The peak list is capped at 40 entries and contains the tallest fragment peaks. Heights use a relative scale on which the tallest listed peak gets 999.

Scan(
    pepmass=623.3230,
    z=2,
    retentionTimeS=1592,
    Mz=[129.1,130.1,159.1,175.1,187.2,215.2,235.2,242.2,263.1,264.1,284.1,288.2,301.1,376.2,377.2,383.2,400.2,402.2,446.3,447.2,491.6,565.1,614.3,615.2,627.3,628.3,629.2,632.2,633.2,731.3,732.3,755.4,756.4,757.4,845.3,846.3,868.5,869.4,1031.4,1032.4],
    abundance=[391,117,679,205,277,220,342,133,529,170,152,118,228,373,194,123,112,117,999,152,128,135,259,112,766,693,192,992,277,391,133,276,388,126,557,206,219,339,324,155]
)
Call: LTWNVWPSSR, firm, 99%
PTMs: none
Chemical formula: C58H84N16O15
Mass error: +1.0 ppm
Explained intensity: 46%
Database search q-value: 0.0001
From protein: Protein transport protein SEC23 (Sec23, A0A0B4K5Z8)
Organism: Drosophila melanogaster
Observed mass: 1244.631 Da
Stretches of unproven order: L1-T2, P7-S9
Explained peaks: 159.1: W immonium, 175.1: y1, 187.2: a2, 215.2: b2, 383.2: b3-H2O, 446.3: y4, 447.2: y4 isotope, 632.2: y5, 633.2: y5 isotope, 731.3: y6, 732.3: y6 isotope, 845.3: y7, 846.3: y7 isotope, 1031.4: y8, 1032.4: y8 isotope

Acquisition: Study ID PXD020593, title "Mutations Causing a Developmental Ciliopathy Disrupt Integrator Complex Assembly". The study's record names Drosophila melanogaster and Homo sapiens. Experimental condition: strain: S2. Digestion enzyme: trypsin. The mass spectrometer used for acquisition was Orbitrap Fusion. Fragment m/z values are accurate only to about 0.5.